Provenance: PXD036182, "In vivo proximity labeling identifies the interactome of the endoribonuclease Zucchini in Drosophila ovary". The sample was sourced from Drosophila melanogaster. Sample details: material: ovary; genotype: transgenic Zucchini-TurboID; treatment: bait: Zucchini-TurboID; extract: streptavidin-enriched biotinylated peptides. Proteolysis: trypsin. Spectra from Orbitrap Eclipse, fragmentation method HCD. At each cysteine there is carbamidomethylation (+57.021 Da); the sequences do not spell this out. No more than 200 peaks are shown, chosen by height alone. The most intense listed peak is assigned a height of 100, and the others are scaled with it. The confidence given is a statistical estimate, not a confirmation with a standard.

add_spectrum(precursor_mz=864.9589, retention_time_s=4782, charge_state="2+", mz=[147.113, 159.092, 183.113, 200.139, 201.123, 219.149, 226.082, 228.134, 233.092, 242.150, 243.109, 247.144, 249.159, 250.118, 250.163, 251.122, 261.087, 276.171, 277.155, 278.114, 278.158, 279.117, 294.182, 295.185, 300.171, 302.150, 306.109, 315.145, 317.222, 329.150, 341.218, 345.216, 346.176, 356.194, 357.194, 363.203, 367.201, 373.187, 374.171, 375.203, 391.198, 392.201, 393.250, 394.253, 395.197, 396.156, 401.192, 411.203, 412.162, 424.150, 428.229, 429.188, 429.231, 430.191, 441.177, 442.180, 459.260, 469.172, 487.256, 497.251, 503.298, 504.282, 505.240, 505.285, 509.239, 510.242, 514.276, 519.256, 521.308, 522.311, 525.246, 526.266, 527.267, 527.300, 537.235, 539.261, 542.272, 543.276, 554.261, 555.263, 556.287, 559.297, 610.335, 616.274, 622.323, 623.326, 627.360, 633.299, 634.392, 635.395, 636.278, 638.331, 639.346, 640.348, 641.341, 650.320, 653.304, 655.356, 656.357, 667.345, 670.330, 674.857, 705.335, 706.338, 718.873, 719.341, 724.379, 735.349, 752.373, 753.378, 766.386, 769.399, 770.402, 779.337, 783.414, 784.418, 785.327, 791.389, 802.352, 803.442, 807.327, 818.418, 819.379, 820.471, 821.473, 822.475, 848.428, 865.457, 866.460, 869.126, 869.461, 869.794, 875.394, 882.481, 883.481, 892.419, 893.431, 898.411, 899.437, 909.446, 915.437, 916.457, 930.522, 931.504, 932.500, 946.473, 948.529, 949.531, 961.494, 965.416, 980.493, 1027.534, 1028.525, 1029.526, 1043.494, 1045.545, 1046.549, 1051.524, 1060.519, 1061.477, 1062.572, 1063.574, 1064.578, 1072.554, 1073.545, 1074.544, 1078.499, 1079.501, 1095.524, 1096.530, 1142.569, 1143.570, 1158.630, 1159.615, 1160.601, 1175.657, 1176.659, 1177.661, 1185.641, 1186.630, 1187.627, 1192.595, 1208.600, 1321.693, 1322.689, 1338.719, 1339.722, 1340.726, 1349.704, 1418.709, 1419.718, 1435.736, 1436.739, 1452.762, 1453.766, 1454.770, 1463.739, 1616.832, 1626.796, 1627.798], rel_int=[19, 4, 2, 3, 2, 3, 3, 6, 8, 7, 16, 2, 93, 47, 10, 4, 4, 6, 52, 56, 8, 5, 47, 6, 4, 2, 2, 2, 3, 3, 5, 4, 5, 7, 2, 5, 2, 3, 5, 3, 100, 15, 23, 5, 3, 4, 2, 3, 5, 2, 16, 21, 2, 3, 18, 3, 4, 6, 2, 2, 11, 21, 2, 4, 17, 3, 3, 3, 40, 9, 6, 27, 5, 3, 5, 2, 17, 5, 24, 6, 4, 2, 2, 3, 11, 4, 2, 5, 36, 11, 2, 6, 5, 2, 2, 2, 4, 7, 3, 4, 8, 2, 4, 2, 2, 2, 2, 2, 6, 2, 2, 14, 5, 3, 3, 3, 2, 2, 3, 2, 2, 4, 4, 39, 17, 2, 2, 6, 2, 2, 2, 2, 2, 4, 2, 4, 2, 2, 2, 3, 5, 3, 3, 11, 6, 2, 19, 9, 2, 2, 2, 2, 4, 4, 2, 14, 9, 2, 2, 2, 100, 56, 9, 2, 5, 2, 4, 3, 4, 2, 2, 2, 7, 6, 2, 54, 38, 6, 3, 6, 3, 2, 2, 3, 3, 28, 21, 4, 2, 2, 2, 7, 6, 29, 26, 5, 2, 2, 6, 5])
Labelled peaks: 147.113 = y1 +K; 294.182 = y2 +F; 393.250 = y3 +V; 521.308 = y4 +Q; 634.392 = y5 +L; 820.471 = y6 +W; 948.529 = y7 +Q; 1062.572 = y8 +N; 1175.657 = y9 +I; 1338.719 = y10 +Y; 1452.762 = y11 +N; 277.155 = b2 +LY; 391.198 = b3 +N; 554.261 = b4 +Y; 667.345 = b5 +I; 909.446 = b7 +NQ; 1095.524 = b8 +W; 1208.600 = b9 +L; 1435.736 = b11 +QV; 276.171 = y2-H2O; 503.298 = y4-H2O; 504.282 = y4-NH3; 803.442 = y6-NH3; 931.504 = y7-NH3; 1045.545 = y8-NH3; 1158.630 = y9-NH3; 1321.693 = y10-NH3; 373.187 = b3-H2O; 374.171 = b3-NH3; 537.235 = b4-NH3; 650.320 = b5-NH3; 892.419 = b7-NH3; 1078.499 = b8-NH3; 1418.709 = b11-NH3; 249.159 = a2; 363.203 = a3; 526.266 = a4; 639.346 = a5; 200.139 = int(IN-CO); 219.149 = int(VF-CO); 228.134 = int(IN); 242.150 = int(LQ); 243.109 = int(NQ); 247.144 = int(VF); 250.118 = int(YN-CO); 278.114 = int(YN); 300.171 = int(WL); 315.145 = int(QW); 341.218 = int(LQV); 356.194 = int(INQ); 375.203 = int(QVF); 428.229 = int(QWL); 429.188 = int(NQW); 441.177 = int(YNY); 505.240 = int(NYIN); 519.256 = int(YINQ); 527.300 = int(WLQV); 542.272 = int(INQW); 556.287 = int(QWLQ); 159.092 = immonium W; 250.163 = a2 isotope; 251.122 = int(YN-CO) isotope; 278.158 = b2 isotope; 279.117 = int(YN) isotope; 295.185 = y2 isotope; 357.194 = int(INQ) isotope; 392.201 = b3 isotope; 394.253 = y3 isotope; 429.231 = int(QWL) isotope; 430.191 = int(NQW) isotope; 442.180 = int(YNY) isotope; 505.285 = y4-NH3 isotope; 522.311 = y4 isotope; 527.267 = a4 isotope; 543.276 = int(INQW) isotope; 555.263 = b4 isotope; 635.395 = y5 isotope; 640.348 = a5 isotope; 821.473 = y6 isotope; 822.475 = y6 2nd isotope; 932.500 = y7-NH3 isotope; 949.531 = y7 isotope; 1046.549 = y8-NH3 isotope; 1063.574 = y8 isotope; 1064.578 = y8 2nd isotope; 1079.501 = b8-NH3 isotope; 1096.530 = b8 isotope; 1176.659 = y9 isotope; 1177.661 = y9 2nd isotope; 1322.689 = y10-NH3 isotope; 1339.722 = y10 isotope; 1340.726 = y10 2nd isotope; 1419.718 = b11-NH3 isotope; 1436.739 = b11 isotope; 1453.766 = y11 isotope; 1454.770 = y11 2nd isotope
Best hit: LYNYINQWLQVFK (0.99)
PTMs: none; Elemental formula: C85H121N19O20; Precursor error: -0.2 ppm; Intensity explained: 80%; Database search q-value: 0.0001; Source protein: GH27120p (Pef, Q7K2L7); Neutral mass: 1727.903 Da; Order not fixed by the main ion series: L1-Y2